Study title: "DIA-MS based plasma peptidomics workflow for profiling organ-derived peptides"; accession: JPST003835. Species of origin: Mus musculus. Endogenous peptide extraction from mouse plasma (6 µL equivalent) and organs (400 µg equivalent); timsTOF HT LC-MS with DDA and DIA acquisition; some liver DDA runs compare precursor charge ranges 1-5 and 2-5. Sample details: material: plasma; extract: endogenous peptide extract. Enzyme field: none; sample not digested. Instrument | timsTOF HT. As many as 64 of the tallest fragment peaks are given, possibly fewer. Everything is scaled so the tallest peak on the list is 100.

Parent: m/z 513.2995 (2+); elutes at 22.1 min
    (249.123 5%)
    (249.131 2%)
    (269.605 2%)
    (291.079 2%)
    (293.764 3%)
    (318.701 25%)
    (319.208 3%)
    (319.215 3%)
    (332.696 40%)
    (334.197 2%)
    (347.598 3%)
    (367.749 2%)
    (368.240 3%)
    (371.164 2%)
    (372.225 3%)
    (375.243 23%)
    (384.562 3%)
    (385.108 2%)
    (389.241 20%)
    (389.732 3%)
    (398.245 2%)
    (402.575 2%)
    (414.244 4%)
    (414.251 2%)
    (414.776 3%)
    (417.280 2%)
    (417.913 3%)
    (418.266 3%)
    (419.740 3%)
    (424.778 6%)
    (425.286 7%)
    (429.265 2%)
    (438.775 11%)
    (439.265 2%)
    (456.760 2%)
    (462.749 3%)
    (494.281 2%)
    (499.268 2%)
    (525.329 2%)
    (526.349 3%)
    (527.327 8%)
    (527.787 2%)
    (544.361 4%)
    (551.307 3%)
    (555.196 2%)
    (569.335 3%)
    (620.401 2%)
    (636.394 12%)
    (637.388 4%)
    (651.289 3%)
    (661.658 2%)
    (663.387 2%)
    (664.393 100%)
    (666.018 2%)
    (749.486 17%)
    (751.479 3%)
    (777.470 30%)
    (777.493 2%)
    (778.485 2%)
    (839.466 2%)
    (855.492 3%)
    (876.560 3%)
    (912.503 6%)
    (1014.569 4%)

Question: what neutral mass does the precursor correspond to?
Using (m/z − 1.00728) × 2, the mass is 1024.584 Da.

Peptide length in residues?
The peptide is 9 residues long.

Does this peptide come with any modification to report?
No, nothing to report.

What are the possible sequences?
IGSRIHIVM
Assignment confidence: high, 99%

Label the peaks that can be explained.
y2: 249.123
b6²⁺: 332.696
b7²⁺: 389.241
b4: 414.244
y7-NH3²⁺: 419.740
b8²⁺: 438.775
y8²⁺: 456.760
int. SRIH: 494.281
y4: 499.268
b5: 527.327
a6: 636.394
b6: 664.393
b7: 777.470
y7: 855.492
y8: 912.503

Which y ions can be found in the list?
y2, y4, y7 and y8.

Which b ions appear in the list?
b4, b5, b6, b7 and b8.

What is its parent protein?
U6 snRNA-associated Sm-like protein LSm5 (Lsm5, P62322), residues 22 to 30.

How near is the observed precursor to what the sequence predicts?
m/z (calc) = 513.2999; error = -0.7 ppm.